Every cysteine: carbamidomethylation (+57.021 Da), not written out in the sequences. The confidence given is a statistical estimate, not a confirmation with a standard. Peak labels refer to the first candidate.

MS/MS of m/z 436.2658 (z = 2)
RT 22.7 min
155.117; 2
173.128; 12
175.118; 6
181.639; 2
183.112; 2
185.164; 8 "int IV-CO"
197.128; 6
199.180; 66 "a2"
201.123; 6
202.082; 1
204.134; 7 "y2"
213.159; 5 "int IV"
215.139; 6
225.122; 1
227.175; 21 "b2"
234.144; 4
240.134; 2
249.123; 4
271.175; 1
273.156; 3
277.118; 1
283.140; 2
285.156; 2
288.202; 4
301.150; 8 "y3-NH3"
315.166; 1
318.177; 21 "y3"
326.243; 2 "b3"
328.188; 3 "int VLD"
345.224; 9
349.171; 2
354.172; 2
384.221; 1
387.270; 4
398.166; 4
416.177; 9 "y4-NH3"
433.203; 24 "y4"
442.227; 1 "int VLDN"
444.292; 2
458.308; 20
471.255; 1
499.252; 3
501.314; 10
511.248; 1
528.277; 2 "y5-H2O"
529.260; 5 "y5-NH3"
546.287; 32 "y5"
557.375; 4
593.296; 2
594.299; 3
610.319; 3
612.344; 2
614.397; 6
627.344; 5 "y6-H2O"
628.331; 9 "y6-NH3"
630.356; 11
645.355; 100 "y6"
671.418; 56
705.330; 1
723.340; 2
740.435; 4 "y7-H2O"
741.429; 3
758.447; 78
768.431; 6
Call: IIVLDNGK
Conf.: 99%
Alternatives: nothing close
Modifications: none | Formula: C39H70N10O12 | Precursor error: -0.5 ppm | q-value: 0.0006 | From protein: Metal resistance protein YCF1 (YCF1, P39109) | Position in protein: 1477-1484 | Organism: Saccharomyces cerevisiae | Observed mass: 870.517 Da

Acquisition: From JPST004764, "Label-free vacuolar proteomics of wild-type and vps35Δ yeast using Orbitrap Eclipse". The sample originates from Saccharomyces cerevisiae. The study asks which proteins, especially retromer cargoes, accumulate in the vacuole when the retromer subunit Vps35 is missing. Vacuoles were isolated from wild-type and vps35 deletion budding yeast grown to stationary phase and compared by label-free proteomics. Sample conditions: strain: BY4741; material: isolated vacuoles; genotype: vps35 deletion; time: stationary phase. Digestion enzyme: trypsin. Instrument used: Orbitrap Eclipse. Fragmentation used: HCD.